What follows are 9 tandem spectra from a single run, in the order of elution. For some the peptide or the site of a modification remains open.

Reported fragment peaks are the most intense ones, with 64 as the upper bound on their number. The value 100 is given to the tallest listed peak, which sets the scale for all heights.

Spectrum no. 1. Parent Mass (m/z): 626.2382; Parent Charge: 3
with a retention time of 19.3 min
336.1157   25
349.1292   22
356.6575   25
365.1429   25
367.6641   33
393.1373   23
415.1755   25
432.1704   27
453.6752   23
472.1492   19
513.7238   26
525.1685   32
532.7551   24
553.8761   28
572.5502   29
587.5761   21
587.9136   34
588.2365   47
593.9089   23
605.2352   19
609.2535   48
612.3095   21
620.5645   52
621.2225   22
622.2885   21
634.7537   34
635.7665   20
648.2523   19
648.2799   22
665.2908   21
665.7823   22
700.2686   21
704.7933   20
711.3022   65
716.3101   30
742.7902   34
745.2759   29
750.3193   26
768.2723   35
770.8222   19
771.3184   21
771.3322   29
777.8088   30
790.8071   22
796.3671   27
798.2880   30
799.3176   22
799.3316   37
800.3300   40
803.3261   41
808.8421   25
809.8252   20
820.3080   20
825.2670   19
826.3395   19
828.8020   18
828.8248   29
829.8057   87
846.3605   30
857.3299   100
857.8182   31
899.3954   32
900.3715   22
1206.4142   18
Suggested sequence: YGDGGSSFQS(+79.97)TTGHC(+57.02)VH, probability 35% / YGDGGSS(+79.97)FQSTTGHC(+57.02)VH, probability 25% / YGDGGSSFQST(+79.97)TGHC(+57.02)VH, probability 10% / YGDGGS(+79.97)SFQSTTGHC(+57.02)VH, probability 10%
Assigned peaks for the leading candidate: y3+ at 415.1755, y5+ at 609.2535, y13++ at 742.7902, y15++ at 828.8020, y16++ at 857.3299, b3+ at 336.1157, b4+ at 393.1373, y12-H3PO4++ at 665.2908, y15-NH3++ at 820.3080, a4+ at 365.1429, parent-NH3+++ at 620.5645

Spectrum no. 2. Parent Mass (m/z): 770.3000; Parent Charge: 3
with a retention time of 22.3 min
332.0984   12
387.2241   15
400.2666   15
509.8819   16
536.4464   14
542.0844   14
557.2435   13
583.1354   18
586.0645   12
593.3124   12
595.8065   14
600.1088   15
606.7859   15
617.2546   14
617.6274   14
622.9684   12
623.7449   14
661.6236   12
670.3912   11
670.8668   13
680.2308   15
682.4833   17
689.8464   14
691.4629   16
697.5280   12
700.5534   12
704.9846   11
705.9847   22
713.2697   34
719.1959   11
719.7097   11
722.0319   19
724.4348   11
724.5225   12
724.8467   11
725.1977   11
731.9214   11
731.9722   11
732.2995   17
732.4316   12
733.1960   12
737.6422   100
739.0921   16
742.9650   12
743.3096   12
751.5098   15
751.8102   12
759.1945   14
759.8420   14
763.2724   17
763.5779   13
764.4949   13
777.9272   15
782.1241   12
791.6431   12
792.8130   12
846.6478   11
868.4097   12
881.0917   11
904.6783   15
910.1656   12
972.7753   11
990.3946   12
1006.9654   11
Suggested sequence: TAS(+79.97)ETRS(+79.97)EGSEY(+79.97)EEIPKR, probability 10% / TAS(+79.97)ETRSEGS(+79.97)EY(+79.97)EEIPKR, probability 5% / T(+79.97)ASETRS(+79.97)EGSEY(+79.97)EEIPKR, probability 5% / TASETRS(+79.97)EGS(+79.97)EY(+79.97)EEIPKR, probability 5%
Assigned peaks for the leading candidate: y3+ at 400.2666, y12-H3PO4++ at 743.3096, parent-H3PO4+++ at 737.6422

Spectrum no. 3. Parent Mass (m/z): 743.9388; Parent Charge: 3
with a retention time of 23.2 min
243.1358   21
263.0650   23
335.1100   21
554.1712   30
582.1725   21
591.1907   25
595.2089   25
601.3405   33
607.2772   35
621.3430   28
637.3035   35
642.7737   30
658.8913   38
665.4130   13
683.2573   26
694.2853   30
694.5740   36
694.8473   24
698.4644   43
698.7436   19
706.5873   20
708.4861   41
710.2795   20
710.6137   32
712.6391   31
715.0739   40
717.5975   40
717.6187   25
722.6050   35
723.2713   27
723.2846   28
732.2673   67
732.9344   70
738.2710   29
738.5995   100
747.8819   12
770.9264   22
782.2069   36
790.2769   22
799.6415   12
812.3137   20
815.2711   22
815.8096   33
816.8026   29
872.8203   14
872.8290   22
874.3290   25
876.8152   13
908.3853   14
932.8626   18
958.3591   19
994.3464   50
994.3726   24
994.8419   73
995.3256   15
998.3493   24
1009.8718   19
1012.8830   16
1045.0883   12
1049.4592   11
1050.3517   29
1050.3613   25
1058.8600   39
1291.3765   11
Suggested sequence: LEY(+79.97)NY(+79.97)NSHNVY(+79.97)IM(+15.99)ADK, probability 80%
Assigned peaks: y11++ at 694.2853, y12++ at 815.8096, y13++ at 872.8290, y14++ at 994.3464, y15++ at 1058.8600, b2+ at 243.1358, b8++ at 591.1907, y15-NH3++ at 1050.3517, parent-CH4SO+++ at 722.6050, parent-NH3+++ at 738.2710, y14++ M+1 at 994.8419

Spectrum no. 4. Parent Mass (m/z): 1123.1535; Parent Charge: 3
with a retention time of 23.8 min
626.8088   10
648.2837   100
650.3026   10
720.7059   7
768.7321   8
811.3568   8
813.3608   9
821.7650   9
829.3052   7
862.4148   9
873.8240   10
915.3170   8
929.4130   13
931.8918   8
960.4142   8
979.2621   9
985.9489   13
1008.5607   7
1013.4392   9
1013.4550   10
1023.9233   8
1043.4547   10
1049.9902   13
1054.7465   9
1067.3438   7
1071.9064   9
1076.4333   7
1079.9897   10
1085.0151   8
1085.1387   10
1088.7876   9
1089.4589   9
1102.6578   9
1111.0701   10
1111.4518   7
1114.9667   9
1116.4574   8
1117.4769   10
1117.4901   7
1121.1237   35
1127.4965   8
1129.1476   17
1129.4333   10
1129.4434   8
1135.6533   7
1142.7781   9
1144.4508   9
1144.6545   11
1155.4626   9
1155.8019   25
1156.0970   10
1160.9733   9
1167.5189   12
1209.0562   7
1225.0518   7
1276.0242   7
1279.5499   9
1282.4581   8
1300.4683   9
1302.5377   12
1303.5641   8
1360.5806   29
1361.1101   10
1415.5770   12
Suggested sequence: NAEQN(+0.98)GPVDGQGDNPGPQAAEQGTDTAVPSDSDK, probability 45% / N(+0.98)AEQNGPVDGQGDNPGPQAAEQGTDTAVPSDSDK, probability 5%
Assigned peaks for the leading candidate: y6+ at 648.2837, y20++ at 985.9489, y33+++ at 1085.1387, b8+ at 811.3568, b11+ at 1111.4518, y11-H2O+ at 1117.4901, y13-NH3+ at 1303.5641, parent-NH3+++ at 1117.4769

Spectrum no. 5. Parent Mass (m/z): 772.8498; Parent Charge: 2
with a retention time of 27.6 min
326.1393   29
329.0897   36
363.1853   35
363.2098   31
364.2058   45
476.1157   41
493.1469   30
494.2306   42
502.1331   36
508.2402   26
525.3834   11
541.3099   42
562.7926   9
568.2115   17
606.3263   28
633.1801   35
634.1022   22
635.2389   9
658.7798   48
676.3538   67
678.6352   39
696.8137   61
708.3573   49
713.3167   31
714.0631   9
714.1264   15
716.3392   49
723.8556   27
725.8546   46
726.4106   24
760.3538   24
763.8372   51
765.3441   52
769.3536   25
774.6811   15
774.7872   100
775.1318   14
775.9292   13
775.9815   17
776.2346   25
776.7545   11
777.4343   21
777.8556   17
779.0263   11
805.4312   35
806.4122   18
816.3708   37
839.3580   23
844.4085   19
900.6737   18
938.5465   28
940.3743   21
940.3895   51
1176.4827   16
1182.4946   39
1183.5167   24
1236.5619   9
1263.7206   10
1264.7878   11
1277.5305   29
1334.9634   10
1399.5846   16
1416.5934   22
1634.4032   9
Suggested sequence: PGLTY(+79.97)QEALESEK, probability 50%
Assigned peaks: y3+ at 363.1853, y6+ at 676.3538, y9+ at 1176.4827, y10+ at 1277.5305, b8+ at 940.3743, b10+ at 1182.4946, parent-H3PO4++ at 723.8556, parent-H2O++ at 763.8372

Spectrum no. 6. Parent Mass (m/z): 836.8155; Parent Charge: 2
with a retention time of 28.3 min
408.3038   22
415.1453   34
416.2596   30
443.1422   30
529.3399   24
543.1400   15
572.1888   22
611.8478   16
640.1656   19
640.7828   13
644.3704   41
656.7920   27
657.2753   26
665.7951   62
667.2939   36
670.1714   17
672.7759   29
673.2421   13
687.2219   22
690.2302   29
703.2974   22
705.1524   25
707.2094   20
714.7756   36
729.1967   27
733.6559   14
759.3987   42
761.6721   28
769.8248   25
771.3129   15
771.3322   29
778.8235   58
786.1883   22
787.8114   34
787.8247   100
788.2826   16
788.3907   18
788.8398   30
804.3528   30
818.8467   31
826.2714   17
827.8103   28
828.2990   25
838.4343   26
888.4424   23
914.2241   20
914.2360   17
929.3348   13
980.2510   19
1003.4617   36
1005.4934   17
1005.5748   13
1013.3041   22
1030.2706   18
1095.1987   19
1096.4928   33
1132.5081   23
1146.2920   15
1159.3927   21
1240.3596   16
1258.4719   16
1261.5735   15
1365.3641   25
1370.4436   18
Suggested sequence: DES(+79.97)EEDEDDLLQR, probability 99%
Assigned peaks: y3+ at 416.2596, y4+ at 529.3399, y5+ at 644.3704, y6+ at 759.3987, y7+ at 888.4424, y8+ at 1003.4617, y9+ at 1132.5081, y11++ at 714.7756, b7+ at 914.2241, b11+ at 1370.4436, y11-H3PO4++ at 665.7951, b4-H3PO4+ at 443.1422, b5-H3PO4+ at 572.1888, b10-H3PO4+ at 1159.3927, parent-H3PO4++ at 787.8247, parent-H2O++ at 827.8103, parent-NH3++ at 828.2990

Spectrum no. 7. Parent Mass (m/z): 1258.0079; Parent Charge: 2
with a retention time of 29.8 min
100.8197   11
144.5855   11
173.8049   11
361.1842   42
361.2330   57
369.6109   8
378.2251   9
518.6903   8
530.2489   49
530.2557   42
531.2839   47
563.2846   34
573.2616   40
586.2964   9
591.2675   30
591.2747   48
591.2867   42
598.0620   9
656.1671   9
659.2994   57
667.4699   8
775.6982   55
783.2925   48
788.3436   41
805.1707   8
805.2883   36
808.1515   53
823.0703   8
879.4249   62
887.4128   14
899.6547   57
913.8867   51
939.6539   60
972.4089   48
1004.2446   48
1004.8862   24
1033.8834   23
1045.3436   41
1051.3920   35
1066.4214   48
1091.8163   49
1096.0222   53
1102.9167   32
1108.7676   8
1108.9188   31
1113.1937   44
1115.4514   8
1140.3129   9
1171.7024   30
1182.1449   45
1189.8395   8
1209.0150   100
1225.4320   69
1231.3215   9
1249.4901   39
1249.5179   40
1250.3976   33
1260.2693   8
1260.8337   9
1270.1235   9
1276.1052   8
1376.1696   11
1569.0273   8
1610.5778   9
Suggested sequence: GGFVTEPQEES(+79.97)EEEVEEPEER, probability 90%
Assigned peaks: y4+ at 530.2557, y5+ at 659.2994, y6+ at 788.3436, y7+ at 887.4128, b4+ at 361.1842, b6+ at 591.2747, y15-H3PO4++ at 913.8867, b6-H2O+ at 573.2616, b14-H2O+ at 1610.5778, a6+ at 563.2846, parent-H3PO4++ at 1209.0150, parent-NH3++ at 1249.4901

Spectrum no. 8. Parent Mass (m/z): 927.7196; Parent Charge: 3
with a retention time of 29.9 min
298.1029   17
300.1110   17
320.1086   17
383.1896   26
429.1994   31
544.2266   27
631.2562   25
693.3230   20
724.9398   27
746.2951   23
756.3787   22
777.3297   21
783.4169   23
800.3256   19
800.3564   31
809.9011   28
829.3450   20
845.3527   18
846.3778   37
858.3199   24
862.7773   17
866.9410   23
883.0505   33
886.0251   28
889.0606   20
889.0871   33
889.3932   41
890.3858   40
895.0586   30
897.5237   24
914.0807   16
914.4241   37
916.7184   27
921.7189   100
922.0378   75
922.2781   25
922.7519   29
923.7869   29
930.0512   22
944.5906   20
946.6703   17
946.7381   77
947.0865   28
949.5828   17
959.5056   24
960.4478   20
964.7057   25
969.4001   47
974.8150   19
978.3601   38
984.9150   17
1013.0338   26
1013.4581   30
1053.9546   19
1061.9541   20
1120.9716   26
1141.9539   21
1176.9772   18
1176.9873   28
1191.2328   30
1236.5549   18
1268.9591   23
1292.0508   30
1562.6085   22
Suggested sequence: unassigned

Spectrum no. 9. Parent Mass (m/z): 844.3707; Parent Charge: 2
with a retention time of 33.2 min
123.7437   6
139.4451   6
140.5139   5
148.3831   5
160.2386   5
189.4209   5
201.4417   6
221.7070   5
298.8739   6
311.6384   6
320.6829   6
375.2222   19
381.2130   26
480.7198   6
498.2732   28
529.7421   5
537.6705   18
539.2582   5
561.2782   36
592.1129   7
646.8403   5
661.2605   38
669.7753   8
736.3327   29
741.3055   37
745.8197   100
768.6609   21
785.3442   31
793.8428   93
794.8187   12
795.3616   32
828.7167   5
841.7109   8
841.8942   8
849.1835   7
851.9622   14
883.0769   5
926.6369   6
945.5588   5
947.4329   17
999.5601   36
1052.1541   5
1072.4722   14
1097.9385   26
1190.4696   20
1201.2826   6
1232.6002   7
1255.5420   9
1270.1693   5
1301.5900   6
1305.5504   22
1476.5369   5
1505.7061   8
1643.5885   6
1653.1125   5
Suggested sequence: TPWLY(+79.97)EQEGEVEK, probability 45%
Assigned peaks: y3+ at 375.2222, y5+ at 561.2782, y8+ at 947.4329, y9+ at 1190.4696, y12++ at 793.8428, b4+ at 498.2732, b5+ at 741.3055, y12-NH3++ at 785.3442

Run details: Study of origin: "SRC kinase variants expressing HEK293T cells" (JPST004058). In terms of species, the sample is from Homo sapiens. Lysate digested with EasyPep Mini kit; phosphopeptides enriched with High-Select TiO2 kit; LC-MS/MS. Sample details: strain: HEK293T; material: cell lysate; extract: TiO2 phosphopeptide enrichment. Proteins were subjected to digestion with trypsin.